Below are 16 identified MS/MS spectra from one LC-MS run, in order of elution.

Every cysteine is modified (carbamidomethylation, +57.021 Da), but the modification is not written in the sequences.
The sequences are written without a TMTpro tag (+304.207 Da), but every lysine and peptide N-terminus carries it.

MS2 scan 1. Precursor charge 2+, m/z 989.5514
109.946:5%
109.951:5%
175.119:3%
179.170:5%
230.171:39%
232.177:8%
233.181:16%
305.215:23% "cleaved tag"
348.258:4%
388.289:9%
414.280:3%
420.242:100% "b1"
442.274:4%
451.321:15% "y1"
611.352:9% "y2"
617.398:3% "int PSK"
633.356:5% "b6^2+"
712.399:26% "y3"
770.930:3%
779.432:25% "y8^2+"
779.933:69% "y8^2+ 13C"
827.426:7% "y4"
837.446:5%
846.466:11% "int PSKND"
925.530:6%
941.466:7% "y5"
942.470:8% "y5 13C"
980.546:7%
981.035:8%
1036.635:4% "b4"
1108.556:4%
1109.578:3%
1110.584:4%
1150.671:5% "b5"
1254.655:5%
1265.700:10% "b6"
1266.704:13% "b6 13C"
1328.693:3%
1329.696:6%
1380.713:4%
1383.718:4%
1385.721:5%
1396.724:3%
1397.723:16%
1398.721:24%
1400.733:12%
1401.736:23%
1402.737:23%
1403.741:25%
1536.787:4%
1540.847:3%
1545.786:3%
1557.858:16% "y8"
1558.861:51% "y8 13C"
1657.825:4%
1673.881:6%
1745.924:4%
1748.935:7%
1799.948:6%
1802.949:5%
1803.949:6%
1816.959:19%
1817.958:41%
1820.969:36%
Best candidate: DPSKNDTCK as its M+1 isotope
Posterior probability: 0.99
Theoretical neutral mass: 1976.0819 Da

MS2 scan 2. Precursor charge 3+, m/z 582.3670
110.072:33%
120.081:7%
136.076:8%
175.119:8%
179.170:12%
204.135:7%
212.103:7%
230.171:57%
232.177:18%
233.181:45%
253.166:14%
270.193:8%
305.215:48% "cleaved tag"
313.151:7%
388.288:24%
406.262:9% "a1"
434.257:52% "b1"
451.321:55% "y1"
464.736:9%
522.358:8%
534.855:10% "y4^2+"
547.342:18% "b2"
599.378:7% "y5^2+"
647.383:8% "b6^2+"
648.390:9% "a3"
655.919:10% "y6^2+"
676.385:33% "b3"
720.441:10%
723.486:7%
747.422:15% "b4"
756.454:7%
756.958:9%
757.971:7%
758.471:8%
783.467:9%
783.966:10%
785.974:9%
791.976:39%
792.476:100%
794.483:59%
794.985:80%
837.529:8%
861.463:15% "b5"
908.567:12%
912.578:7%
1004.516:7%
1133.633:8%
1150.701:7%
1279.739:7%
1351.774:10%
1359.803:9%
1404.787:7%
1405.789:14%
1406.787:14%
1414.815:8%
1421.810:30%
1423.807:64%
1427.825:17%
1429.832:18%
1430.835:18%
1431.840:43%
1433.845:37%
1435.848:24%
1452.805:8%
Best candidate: ELEANKK as its M+1 isotope
Posterior probability: 0.98
Theoretical neutral mass: 1743.0712 Da

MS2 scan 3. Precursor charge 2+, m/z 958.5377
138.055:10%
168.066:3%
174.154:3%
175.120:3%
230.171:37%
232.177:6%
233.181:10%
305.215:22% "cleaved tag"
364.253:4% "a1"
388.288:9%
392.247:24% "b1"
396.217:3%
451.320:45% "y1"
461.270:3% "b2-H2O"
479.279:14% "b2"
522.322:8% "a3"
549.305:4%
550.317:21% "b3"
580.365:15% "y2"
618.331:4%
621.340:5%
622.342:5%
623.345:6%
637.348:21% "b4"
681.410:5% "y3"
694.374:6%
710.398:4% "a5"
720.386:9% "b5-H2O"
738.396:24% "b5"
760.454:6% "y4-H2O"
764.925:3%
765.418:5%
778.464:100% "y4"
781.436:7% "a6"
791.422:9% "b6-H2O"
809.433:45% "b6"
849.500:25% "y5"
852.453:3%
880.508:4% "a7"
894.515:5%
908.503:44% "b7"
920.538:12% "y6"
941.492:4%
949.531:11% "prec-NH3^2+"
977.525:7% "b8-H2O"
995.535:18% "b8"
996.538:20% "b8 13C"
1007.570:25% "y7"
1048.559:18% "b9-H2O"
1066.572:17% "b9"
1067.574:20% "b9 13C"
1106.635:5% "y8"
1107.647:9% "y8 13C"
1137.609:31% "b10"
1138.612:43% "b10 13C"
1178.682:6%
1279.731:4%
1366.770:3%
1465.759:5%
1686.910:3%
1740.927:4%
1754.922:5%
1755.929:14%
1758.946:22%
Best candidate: SSASTAVSAAPTEK as its M+1 isotope
Posterior probability: 0.99
Theoretical neutral mass: 1914.0555 Da

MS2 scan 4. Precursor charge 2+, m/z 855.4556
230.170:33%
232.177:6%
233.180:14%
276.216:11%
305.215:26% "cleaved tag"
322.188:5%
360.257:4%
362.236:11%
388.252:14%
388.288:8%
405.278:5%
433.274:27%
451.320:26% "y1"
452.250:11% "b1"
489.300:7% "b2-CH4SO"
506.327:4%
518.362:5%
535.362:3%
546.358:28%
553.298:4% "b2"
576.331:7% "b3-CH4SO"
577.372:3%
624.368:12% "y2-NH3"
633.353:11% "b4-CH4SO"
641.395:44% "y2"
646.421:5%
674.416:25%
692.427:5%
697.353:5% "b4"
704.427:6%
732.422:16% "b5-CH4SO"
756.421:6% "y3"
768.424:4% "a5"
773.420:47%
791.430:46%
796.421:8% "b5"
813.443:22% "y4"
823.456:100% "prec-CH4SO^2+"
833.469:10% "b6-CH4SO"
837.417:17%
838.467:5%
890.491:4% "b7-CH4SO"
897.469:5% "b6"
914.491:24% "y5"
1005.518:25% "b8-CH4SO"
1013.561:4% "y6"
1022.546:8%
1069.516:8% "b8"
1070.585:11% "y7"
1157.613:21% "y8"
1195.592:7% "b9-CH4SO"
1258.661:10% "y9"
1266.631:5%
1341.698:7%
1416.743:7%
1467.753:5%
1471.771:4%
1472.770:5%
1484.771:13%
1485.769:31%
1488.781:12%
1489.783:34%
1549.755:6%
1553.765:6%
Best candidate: M[+15.9949]TSGVTGDW[+3.9949]K
Posterior probability: 0.90
Theoretical neutral mass: 1708.8951 Da

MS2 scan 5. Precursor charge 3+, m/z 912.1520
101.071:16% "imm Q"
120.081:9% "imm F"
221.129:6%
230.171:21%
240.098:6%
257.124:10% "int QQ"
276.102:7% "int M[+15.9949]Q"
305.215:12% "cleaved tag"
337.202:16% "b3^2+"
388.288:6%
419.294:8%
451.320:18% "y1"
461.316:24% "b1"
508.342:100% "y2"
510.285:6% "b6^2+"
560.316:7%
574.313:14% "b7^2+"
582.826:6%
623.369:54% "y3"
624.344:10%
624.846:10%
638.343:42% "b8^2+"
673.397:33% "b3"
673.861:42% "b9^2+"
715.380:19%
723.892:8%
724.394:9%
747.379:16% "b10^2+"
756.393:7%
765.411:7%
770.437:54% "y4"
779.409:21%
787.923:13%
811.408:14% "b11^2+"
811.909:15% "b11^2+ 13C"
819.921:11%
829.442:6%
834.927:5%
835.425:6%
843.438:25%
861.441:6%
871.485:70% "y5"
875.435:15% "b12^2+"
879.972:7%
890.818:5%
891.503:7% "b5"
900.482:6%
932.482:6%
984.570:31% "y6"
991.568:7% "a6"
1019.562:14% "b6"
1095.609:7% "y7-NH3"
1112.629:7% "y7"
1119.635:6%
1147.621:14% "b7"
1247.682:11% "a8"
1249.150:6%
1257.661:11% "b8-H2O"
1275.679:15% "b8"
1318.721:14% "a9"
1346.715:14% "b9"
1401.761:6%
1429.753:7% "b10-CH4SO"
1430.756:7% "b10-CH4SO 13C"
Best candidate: RPDFAQQQAM[+15.9949]QQLTFDGK as its M+1 isotope
Posterior probability: 0.99
Theoretical neutral mass: 2732.4201 Da

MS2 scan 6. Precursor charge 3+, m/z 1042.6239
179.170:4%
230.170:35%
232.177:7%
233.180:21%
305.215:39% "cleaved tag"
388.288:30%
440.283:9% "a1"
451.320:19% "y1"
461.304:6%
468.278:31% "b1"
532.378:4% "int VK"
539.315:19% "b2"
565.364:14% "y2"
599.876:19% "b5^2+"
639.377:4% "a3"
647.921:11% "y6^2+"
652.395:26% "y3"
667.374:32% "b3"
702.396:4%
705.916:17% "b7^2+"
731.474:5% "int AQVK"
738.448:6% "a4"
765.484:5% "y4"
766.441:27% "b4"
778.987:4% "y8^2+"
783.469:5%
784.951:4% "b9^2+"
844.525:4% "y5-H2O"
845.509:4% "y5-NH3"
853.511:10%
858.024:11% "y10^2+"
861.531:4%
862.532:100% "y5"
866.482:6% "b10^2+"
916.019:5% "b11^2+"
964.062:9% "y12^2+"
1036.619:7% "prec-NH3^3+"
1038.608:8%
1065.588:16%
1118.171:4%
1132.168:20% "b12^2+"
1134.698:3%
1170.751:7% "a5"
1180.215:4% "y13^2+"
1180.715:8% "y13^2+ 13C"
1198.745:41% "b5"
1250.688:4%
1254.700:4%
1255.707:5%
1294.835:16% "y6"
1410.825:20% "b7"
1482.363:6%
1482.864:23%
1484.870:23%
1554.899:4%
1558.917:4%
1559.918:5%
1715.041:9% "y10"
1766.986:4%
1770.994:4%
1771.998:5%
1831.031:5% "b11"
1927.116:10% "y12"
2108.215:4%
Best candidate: YAQVKPDGTYVKPLSNK as its M+1 isotope
Posterior probability: 0.99
Theoretical neutral mass: 3123.8438 Da

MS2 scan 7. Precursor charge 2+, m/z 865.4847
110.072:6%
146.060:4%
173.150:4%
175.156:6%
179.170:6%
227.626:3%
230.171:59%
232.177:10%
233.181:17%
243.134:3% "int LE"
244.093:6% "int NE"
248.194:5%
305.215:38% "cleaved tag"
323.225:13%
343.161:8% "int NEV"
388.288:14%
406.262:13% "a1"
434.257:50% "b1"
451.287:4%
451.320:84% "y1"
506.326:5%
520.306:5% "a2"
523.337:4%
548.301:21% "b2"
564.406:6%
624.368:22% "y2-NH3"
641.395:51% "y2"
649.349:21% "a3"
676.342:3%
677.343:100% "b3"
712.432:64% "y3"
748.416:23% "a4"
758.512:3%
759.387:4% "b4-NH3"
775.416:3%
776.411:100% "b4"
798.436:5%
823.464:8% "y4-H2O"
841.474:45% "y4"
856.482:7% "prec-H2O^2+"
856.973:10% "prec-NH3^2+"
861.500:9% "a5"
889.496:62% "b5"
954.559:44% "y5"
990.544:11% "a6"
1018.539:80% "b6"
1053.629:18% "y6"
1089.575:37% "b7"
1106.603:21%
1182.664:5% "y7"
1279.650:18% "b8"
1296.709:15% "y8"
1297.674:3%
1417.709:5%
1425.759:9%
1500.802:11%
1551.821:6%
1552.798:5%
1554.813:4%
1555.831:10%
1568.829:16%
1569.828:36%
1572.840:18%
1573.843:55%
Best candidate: ENEVLEAW[+3.9949]K
Posterior probability: 0.90
Theoretical neutral mass: 1728.9543 Da

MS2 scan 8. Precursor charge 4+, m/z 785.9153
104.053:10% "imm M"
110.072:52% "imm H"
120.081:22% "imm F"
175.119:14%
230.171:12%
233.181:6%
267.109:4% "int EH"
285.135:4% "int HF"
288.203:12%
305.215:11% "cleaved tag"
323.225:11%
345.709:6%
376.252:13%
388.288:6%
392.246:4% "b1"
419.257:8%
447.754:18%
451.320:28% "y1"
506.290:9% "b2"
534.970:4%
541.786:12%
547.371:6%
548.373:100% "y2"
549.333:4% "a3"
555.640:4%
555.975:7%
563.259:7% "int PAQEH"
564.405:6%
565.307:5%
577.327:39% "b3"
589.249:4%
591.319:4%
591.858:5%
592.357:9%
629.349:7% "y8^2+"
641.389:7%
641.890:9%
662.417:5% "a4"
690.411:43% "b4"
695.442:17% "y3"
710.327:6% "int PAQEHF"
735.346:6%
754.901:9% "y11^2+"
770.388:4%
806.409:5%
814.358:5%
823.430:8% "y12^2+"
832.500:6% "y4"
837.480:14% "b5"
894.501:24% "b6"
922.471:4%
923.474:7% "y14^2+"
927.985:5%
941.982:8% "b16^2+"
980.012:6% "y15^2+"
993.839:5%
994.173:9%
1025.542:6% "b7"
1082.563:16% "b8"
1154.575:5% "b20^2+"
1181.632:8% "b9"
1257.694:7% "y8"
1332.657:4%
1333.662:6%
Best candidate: SNAIFGMGVLAEHGGHPAQEHFPK as its M+1 isotope
Posterior probability: 0.99
Theoretical neutral mass: 3138.6319 Da

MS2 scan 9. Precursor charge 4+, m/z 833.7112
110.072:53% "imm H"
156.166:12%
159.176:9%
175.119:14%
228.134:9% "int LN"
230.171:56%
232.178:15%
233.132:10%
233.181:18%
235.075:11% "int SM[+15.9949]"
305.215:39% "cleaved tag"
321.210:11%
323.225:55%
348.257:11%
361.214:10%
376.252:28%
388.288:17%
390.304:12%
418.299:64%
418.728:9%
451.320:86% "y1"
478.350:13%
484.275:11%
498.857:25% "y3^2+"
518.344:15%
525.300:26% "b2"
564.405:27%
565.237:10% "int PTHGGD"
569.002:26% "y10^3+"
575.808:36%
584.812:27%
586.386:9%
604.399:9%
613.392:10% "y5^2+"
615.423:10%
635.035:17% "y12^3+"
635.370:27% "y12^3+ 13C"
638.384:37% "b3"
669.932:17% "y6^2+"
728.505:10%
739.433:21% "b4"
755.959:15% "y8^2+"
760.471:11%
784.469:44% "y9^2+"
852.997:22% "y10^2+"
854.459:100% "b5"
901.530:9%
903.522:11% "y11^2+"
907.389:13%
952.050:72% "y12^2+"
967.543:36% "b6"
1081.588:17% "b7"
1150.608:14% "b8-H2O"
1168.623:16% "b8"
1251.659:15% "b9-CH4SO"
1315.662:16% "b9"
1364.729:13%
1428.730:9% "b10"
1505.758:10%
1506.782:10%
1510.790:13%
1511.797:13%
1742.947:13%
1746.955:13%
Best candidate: GYLTDLNSM[+15.9949]IPTHGGDINDIKK as its M+1 isotope
Posterior probability: 0.99
Theoretical neutral mass: 3329.8111 Da

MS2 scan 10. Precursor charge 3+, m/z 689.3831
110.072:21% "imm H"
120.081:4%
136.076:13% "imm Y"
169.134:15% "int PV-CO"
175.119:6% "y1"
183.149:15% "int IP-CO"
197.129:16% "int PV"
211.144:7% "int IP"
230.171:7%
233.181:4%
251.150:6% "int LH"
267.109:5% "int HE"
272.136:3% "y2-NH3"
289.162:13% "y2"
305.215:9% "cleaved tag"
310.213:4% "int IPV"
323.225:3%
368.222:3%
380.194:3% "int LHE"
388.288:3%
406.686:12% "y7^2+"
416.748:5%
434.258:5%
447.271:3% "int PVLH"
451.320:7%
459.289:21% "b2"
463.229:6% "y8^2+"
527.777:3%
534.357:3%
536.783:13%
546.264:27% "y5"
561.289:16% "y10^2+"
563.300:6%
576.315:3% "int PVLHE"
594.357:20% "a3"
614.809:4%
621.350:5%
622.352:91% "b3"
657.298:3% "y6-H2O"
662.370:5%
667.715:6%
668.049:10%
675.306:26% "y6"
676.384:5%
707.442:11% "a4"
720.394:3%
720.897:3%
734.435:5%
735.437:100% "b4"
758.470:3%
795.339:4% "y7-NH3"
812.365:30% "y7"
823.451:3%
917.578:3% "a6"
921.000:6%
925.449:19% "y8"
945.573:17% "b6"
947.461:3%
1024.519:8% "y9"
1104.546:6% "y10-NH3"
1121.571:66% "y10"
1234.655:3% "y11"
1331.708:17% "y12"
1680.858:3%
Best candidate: PGYIPIPVLHEGAENR
Posterior probability: 0.99
Theoretical neutral mass: 2065.1281 Da

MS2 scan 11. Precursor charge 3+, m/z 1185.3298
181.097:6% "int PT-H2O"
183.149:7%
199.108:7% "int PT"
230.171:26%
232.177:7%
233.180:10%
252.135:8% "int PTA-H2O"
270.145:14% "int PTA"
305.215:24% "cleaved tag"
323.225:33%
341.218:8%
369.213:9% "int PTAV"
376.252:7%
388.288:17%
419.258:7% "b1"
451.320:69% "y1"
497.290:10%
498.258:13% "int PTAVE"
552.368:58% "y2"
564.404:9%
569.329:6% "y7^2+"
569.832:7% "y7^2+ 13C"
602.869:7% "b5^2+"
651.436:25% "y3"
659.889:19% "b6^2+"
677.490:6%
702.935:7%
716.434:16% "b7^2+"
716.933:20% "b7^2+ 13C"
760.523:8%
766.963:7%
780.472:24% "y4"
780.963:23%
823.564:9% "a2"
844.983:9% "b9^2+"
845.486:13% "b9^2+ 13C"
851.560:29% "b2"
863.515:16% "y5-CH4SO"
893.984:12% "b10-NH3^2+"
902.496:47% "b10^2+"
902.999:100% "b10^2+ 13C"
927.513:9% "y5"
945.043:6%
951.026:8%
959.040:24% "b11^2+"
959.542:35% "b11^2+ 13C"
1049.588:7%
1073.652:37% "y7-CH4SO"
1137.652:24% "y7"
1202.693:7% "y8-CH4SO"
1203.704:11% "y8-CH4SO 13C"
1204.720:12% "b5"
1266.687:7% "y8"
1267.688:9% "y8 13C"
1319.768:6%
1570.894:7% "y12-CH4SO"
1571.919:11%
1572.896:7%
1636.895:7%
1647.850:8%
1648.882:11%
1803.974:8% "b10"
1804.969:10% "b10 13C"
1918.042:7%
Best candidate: NKPQQNLQEDLPTAVEPLM[+15.9949]EVTK as its M+3 isotope
Posterior probability: 0.98
Theoretical neutral mass: 3549.9534 Da

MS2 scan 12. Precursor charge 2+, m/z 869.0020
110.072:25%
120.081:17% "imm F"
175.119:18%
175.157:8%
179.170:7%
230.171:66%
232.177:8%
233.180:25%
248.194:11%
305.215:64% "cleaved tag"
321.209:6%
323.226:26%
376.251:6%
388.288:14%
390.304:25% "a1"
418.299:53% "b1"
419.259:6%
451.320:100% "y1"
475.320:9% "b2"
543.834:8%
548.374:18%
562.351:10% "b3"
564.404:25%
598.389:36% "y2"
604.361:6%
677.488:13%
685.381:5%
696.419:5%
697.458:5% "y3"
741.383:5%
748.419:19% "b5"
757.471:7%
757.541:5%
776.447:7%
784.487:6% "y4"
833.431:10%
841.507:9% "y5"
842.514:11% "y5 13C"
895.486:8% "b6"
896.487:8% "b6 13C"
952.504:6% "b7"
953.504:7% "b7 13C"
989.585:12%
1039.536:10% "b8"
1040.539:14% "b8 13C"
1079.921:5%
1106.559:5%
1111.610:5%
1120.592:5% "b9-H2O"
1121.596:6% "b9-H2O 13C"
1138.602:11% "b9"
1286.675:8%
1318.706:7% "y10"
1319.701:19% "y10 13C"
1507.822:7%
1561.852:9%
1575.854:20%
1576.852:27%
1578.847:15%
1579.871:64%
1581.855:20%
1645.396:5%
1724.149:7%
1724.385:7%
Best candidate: IGSGEFGSVFK as its M+1 isotope
Posterior probability: 0.99
Theoretical neutral mass: 1734.9802 Da

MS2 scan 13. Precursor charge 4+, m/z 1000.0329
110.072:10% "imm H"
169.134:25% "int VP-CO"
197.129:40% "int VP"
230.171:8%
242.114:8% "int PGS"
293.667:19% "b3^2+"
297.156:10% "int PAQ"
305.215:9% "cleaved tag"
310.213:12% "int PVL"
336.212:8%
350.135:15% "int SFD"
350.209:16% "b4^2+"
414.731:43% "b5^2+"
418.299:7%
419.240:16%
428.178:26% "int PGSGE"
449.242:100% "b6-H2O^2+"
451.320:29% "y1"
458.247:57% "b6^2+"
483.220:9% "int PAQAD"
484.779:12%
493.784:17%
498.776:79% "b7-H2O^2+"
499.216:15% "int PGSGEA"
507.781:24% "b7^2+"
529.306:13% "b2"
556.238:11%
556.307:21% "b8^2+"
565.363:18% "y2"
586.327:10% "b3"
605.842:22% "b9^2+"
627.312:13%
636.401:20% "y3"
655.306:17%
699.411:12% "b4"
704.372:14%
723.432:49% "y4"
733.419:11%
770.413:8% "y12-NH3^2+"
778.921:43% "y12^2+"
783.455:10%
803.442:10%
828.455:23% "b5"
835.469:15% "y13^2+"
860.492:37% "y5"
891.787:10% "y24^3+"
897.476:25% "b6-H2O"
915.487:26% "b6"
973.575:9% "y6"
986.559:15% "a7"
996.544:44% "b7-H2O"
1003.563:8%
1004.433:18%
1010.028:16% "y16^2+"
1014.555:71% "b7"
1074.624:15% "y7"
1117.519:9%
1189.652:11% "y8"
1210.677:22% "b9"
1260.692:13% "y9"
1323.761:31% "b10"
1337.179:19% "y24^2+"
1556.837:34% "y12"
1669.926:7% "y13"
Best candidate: SHGLESVPVLPGSGEAGVSFDLPAQADTLHSANK as its M+1 isotope
Posterior probability: 0.99
Theoretical neutral mass: 3995.0886 Da

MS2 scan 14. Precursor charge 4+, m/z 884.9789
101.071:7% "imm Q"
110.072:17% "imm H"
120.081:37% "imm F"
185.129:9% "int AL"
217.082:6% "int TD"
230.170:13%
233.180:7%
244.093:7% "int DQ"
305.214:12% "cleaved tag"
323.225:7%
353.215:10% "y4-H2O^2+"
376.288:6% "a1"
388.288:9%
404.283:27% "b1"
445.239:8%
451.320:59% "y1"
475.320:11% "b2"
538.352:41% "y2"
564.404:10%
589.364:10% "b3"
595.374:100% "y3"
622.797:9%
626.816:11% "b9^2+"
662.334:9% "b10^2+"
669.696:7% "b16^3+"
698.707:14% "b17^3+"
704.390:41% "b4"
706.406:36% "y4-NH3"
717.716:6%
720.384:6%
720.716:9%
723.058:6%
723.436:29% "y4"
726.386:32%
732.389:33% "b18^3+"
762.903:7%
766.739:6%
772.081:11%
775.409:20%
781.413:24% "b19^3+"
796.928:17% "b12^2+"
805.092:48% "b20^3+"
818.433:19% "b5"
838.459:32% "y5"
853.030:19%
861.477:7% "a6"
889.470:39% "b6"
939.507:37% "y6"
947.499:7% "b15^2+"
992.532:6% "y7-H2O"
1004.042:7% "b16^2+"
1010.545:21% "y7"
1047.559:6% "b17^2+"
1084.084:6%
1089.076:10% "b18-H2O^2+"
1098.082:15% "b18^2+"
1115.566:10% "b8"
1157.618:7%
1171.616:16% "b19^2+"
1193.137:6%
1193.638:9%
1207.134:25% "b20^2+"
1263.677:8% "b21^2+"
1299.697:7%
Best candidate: VANDNAPEHALRPGFLSTFALATDQGSK as its M+1 isotope
Posterior probability: 0.99
Theoretical neutral mass: 3534.8716 Da

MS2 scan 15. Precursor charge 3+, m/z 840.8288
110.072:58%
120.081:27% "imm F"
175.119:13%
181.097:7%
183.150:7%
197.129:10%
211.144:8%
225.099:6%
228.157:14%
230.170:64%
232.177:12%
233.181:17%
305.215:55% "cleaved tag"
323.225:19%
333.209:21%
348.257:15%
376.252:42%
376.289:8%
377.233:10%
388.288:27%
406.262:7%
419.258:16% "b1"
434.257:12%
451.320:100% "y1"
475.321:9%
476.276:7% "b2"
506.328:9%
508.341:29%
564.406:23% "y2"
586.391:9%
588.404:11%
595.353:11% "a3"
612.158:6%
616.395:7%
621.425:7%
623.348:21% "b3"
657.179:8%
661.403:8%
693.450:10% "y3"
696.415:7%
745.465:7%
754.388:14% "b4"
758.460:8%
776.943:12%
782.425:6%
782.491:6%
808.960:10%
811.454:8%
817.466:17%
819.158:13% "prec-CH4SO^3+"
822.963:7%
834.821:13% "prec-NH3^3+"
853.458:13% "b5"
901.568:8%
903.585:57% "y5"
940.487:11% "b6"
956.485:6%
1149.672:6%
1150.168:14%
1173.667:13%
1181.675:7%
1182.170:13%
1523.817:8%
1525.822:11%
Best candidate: NGFMVSPM[+15.9949]KPLEIK as its M+1 isotope
Posterior probability: 0.98
Theoretical neutral mass: 2518.4473 Da

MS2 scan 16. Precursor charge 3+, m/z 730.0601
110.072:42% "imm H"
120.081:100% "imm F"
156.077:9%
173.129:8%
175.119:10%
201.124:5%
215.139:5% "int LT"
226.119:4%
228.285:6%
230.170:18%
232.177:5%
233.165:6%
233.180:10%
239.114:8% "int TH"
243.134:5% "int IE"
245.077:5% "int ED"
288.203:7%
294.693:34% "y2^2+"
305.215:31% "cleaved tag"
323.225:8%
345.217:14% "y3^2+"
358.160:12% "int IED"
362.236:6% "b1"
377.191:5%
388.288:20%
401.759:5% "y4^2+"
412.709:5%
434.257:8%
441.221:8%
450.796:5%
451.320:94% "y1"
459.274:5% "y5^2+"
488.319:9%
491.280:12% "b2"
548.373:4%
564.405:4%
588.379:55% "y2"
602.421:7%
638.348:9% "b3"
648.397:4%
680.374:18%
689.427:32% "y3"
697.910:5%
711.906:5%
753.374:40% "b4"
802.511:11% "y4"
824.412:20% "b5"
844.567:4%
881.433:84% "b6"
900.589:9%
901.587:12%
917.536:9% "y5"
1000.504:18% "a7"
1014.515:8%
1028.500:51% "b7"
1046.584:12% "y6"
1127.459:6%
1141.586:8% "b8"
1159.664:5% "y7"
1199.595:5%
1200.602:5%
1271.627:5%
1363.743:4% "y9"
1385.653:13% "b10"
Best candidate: GEFDAGFIEDLTHK as its M+1 isotope
Posterior probability: 0.99
Theoretical neutral mass: 2186.1505 Da

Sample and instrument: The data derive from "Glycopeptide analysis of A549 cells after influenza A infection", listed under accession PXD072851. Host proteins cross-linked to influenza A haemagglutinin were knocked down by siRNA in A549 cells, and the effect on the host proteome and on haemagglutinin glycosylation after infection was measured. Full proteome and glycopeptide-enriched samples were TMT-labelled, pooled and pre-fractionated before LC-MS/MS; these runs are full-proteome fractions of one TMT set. Cells lysed in strong lysis buffer, trypsin digestion, TMT labelling, glycopeptide enrichment with phenylboronic acid beads (glyco proteome), off-line pre-fractionation, nano-LC-MS/MS on Orbitrap (Q Exactive Plus / Exploris 480). Sample details: organism: Homo sapiens; influenza A virus; strain: A549; material: cells; fraction: F13. The proteins were cleaved with trypsin. Fragmentation = HCD.